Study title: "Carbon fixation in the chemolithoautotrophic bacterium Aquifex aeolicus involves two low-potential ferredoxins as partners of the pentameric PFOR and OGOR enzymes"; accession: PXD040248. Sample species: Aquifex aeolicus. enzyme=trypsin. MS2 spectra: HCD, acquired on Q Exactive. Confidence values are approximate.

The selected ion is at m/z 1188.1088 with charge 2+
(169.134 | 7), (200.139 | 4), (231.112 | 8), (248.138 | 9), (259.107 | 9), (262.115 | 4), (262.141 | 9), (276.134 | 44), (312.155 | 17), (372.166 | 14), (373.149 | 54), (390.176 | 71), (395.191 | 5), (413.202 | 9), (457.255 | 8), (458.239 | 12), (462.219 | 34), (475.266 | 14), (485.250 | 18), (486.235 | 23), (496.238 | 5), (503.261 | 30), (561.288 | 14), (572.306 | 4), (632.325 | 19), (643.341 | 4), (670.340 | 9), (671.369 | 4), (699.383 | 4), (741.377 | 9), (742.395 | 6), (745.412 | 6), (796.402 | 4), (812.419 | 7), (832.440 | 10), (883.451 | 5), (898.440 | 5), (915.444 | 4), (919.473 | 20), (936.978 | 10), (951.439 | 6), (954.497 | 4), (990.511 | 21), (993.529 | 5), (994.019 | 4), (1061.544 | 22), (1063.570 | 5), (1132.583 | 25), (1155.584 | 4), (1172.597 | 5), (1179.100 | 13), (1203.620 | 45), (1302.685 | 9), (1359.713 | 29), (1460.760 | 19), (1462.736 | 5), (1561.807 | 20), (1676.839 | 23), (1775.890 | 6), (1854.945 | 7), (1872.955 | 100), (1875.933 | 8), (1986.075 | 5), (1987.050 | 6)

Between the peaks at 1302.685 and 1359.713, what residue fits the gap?
The gap amounts to 57.028; the matching residue is glycine (G) at residue mass 57.021.

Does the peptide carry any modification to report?
No modification to report.

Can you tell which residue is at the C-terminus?
Lysine [K].

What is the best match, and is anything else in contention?
1. QFNLPVDTTGVAAAASSLAVAEDK [0.99]

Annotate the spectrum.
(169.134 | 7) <unassigned>, (200.139 | 4) <unassigned>, (231.112 | 8) <unassigned>, (248.138 | 9) <a_2>, (259.107 | 9) <b_2-NH3>, (262.115 | 4) <unassigned>, (262.141 | 9) <y_2>, (276.134 | 44) <b_2>, (312.155 | 17) <int PVD>, (372.166 | 14) <b_3-H2O>, (373.149 | 54) <b_3-NH3>, (390.176 | 71) <b_3>, (395.191 | 5) <unassigned>, (413.202 | 9) <int PVDT>, (457.255 | 8) <unassigned>, (458.239 | 12) <unassigned>, (462.219 | 34) <y_4>, (475.266 | 14) <a_4>, (485.250 | 18) <b_4-H2O>, (486.235 | 23) <b_4-NH3>, (496.238 | 5) <unassigned>, (503.261 | 30) <b_4>, (561.288 | 14) <y_5>, (572.306 | 4) <unassigned>, (632.325 | 19) <y_6>, (643.341 | 4) <y_14-NH3 2+>, (670.340 | 9) <unassigned>, (671.369 | 4) <unassigned>, (699.383 | 4) <b_6>, (741.377 | 9) <unassigned>, (742.395 | 6) <unassigned>, (745.412 | 6) <y_7>, (796.402 | 4) <b_7-H2O>, (812.419 | 7) <unassigned>, (832.440 | 10) <y_8>, (883.451 | 5) <unassigned>, (898.440 | 5) <unassigned>, (915.444 | 4) <unassigned>, (919.473 | 20) <y_9>, (936.978 | 10) <y_20 2+>, (951.439 | 6) <unassigned>, (954.497 | 4) <unassigned>, (990.511 | 21) <y_10>, (993.529 | 5) <y_21 2+>, (994.019 | 4) <unassigned>, (1061.544 | 22) <y_11>, (1063.570 | 5) <unassigned>, (1132.583 | 25) <y_12>, (1155.584 | 4) <unassigned>, (1172.597 | 5) <b_11>, (1179.100 | 13) <parent-H2O 2+>, (1203.620 | 45) <y_13>, (1302.685 | 9) <y_14>, (1359.713 | 29) <y_15>, (1460.760 | 19) <y_16>, (1462.736 | 5) <unassigned>, (1561.807 | 20) <y_17>, (1676.839 | 23) <y_18>, (1775.890 | 6) <y_19>, (1854.945 | 7) <y_20-H2O>, (1872.955 | 100) <y_20>, (1875.933 | 8) <unassigned>, (1986.075 | 5) <unassigned>, (1987.050 | 6) <unassigned>

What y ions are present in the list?
y2, y4, y5, y6, y7, y8, y9, y10, y11, y12, y13, y14, y15, y16, y17, y18, y19, y20 and y21.

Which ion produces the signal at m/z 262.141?
m/z: 262.141 | Ion: y_2 | Description: the last 2 residues (DK), charge 1+